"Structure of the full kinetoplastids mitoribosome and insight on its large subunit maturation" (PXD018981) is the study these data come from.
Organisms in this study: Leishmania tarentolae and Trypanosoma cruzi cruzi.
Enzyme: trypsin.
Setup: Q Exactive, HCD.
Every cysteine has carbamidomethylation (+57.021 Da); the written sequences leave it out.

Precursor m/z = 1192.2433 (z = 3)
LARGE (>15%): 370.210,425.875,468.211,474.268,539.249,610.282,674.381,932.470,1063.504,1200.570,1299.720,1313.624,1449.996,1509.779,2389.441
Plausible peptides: {"QLQDAALDGTGKSDWYTGASPVLHMEESIPTTR": 0.60}
Neutral mass: 3573.708 Da
Peak identities:
* 474.268 = y4
* 539.249 = b5-NH3
* 468.211 = b4-NH3
* 1063.504 = y9
* 610.282 = b6-NH3
* 1200.570 = y10
* 932.470 = y8
* 370.210 = b3
* 1509.779 = y13
* 1313.624 = b25-NH3++
* 674.381 = y6